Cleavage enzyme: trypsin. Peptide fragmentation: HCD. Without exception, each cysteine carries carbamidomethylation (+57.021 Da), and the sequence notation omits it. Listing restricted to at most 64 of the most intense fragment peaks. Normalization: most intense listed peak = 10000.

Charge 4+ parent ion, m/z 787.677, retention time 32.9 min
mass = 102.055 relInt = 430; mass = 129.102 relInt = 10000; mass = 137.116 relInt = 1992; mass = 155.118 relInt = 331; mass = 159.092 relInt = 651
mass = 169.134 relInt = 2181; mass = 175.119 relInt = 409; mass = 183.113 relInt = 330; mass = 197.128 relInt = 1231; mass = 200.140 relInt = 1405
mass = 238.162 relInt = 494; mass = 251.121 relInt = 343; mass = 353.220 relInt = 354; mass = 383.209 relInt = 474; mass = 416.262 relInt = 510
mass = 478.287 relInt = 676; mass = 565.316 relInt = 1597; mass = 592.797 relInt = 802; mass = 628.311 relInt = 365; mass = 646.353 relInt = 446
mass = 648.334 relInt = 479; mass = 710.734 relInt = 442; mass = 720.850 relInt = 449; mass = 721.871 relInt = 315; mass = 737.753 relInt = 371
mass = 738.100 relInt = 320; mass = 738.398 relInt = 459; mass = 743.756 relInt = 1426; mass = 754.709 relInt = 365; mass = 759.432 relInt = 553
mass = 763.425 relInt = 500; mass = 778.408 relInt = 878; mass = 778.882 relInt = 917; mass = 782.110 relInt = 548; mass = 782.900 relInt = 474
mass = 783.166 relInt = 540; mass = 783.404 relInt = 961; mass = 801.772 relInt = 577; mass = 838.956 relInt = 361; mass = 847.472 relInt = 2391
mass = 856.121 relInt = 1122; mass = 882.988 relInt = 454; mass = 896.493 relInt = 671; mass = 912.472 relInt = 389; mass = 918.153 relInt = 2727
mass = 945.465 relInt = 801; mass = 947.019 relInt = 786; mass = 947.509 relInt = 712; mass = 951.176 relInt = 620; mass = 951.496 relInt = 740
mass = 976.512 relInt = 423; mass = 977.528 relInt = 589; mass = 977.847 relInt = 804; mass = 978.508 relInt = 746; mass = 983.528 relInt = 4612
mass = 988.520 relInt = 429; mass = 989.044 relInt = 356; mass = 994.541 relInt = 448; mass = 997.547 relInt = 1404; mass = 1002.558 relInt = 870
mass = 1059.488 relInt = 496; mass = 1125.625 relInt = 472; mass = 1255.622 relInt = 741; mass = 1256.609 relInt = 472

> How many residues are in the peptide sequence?
Length: 29 residues.

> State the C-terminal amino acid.
R = arginine.

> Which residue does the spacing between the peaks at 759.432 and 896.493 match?
The match is histidine (H): gap 137.061, residue mass 137.059.

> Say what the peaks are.
175.119 (y1); 416.262 (y3); 646.353 (y5); 759.432 (y6); 896.493 (y7); 997.547 (y8); 1125.625 (y9); 763.425 (y13^2+); 847.472 (y15^2+); 565.316 (y15^3+); 882.988 (y16^2+); 1002.558 (y19^2+); 801.772 (y23^3+); 856.121 (y24^3+); 918.153 (y25^3+); 951.176 (y26^3+); 983.528 (y27^3+); 200.140 (b2); 838.956 (y15-NH3^2+); 183.113 (b2-NH3); 648.334 (b12-NH3^2+); 783.166 (precursor-H2O^4+); 169.134 (internal-PV-CO); 197.128 (internal-PV); 383.209 (internal-PVW); 102.055 (immonium E); 159.092 (immonium W)

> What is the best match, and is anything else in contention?
AKPVWYAGRDPAAAPATGNKKTHLTELQR
Confidence: 99%

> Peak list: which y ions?
y1, y3, y5, y6, y7, y8, y9, y13, y15, y16, y19, y23, y24, y25, y26 and y27.

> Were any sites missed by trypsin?
The chain stayed uncut after R9, K20 and K21, which makes 3.